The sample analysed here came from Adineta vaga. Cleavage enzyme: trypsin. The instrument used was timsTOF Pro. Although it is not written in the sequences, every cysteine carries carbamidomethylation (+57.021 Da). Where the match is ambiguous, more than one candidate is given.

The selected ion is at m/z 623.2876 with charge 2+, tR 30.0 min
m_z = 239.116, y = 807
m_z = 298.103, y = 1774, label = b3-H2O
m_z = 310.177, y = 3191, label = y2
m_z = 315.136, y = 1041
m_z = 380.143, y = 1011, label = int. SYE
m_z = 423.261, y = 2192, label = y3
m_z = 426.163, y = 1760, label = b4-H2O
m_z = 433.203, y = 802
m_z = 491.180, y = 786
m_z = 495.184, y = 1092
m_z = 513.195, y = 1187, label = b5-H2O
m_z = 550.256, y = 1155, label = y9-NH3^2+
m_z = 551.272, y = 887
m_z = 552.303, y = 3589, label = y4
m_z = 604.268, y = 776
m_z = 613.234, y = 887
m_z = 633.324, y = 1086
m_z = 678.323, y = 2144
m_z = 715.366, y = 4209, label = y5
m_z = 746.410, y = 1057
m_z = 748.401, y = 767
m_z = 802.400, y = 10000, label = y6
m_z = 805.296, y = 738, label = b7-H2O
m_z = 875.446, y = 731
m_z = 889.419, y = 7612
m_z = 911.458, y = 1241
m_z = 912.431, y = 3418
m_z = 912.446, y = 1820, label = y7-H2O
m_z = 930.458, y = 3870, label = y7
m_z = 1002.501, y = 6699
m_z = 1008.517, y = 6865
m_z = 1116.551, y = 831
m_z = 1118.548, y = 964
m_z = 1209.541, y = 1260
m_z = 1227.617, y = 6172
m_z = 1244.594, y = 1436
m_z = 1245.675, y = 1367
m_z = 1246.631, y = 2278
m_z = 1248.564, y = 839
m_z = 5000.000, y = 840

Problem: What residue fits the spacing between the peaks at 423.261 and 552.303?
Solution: That is a gap of 129.042, so it matches glutamate (E) (residue mass 129.043).

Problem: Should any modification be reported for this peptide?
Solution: No, none.

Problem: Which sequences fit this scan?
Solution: EGEQSYELYK 99%

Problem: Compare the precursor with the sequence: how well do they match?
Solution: The calculated value is m/z 623.2853, and the resulting error is +3.6 ppm.

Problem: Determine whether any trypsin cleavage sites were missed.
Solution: Missed cleavages: none.

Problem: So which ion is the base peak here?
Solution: Peak at m/z 802.400, assigned y6: the last 6 residues (SYELYK), charge 1+.

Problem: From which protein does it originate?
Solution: alanine transaminase (EDS130_LOCUS27562, A0A814ZKE0, Adineta ricciae), residues 357 to 366; number of other genes with the same peptide: 2.